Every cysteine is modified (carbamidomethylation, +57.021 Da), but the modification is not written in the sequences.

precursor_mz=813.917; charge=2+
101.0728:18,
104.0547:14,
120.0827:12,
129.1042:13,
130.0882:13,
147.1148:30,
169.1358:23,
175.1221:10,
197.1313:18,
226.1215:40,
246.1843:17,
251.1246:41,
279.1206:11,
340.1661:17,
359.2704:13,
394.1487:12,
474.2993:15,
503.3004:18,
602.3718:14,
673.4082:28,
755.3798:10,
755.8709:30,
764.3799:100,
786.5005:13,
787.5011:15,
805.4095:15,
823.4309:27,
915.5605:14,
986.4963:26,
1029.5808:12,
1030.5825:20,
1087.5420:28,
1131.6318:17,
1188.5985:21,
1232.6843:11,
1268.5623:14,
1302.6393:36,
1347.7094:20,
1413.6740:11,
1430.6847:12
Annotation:
ion	m/z
y1 +K	147.1148
y2 +V	246.1843
y3 +L	359.2704
y4 +D	474.2993
y7 +SFD	823.4309
y8 +Y	986.4963
y9 +T	1087.5420
y10 +T	1188.5985
y11 +N	1302.6393
y13++ +PQ	764.3799
b2 +VP	197.1313
b11	1268.5623
y1-H2O	129.1042
y1-NH3	130.0882
y12-NH3	1413.6740
y13-H2O++	755.3798
y13-NH3++	755.8709
a2	169.1358
precursor-NH3++	805.4095
int(PQ)	226.1215
int(PQN)	340.1661
Q immonium	101.0728
F immonium	120.0827
Ranked matches:
#1 VPQNTTYSFDDLVK (almost certain)
Mods: none | Molecular formula: C73H111N17O25 | Calculated monoisotopic mass: 1625.7937 Da | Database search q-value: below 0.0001 | From protein: Glutamate--tRNA ligase (gltX, A0AAW8RAL4) | Position in protein: 159-172 | Neutral mass: 1625.819 Da

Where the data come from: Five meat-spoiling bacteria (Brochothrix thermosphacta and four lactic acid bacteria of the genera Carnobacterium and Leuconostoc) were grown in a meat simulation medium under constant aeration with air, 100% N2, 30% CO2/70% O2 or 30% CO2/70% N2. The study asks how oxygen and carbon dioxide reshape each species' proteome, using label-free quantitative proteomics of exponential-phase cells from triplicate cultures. Experimental condition: material: bacterial cells; medium: meat simulation medium; time: exponential growth phase. The enzyme used for digestion was trypsin. Setup: Q Exactive HF-X, HCD.